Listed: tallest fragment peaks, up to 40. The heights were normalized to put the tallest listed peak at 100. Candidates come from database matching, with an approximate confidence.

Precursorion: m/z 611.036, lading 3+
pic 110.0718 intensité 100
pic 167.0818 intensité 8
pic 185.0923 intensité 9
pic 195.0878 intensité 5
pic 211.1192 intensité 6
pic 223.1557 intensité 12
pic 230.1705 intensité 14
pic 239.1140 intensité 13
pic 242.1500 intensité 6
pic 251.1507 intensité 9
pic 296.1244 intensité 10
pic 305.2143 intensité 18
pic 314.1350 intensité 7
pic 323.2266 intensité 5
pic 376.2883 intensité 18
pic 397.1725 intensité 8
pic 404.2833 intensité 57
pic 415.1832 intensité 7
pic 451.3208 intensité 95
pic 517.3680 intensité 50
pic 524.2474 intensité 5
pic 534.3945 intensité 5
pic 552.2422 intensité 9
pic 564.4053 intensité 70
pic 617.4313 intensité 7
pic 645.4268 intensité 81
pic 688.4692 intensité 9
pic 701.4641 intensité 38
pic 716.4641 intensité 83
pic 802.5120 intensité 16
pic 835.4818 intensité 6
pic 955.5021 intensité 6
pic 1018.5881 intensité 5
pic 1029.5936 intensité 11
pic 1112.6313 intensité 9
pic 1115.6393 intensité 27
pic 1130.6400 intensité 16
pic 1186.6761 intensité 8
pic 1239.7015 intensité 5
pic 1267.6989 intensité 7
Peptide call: [+304.2071]-VIQAPSETHIK[+304.2071]
Assignment confidence: 99%
Formula: C70[13C]14H141N17[15N]4O23
Monoisotopic mass: 1830.0860 Da
Matched intensity: 94%
Protein match: Titin (TTN, Q8WZ42)
Protein positions: 768-778
Organism: Homo sapiens
Order not fixed by the main ion series: S6-E7
What each peak is:
m/z 110.07: Imm-H
m/z 167.08: internal PS-H2O
m/z 185.09: internal PS
m/z 211.12: internal TH-CO
m/z 223.16: internal HI-CO
m/z 239.11: internal TH
m/z 242.15: internal IQ
m/z 251.15: internal HI
m/z 296.12: internal PSE-H2O
m/z 305.21: whole tag
m/z 314.14: internal PSE
m/z 376.29: a1+
m/z 404.28: b1+
m/z 415.18: internal PSET
m/z 451.32: y1+
m/z 517.37: b2+
m/z 552.24: internal PSETH
m/z 564.41: y2+
m/z 617.43: a3+
m/z 645.43: b3+
m/z 688.47: a4+
m/z 701.46: y3+
m/z 716.46: b4+
m/z 802.51: y4+
m/z 1018.59: y6+
m/z 1029.59: b7+
m/z 1112.63: b8-H2O+
m/z 1115.64: y7+
m/z 1130.64: b8+
m/z 1186.68: y8+
m/z 1239.70: a9+
m/z 1267.70: b9+

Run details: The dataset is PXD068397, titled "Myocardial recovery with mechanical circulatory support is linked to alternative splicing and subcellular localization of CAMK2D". organism=Homo sapiens. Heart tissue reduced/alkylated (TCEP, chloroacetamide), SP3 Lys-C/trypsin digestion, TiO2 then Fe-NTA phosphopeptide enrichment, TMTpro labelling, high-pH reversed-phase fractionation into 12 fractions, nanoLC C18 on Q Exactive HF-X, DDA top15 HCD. Enzymatic digestion was performed using trypsin. Measurements were performed with Q Exactive HF-X as the instrument. Where isotope peaks gave a fragment's charge, it was converted to its singly charged m/z.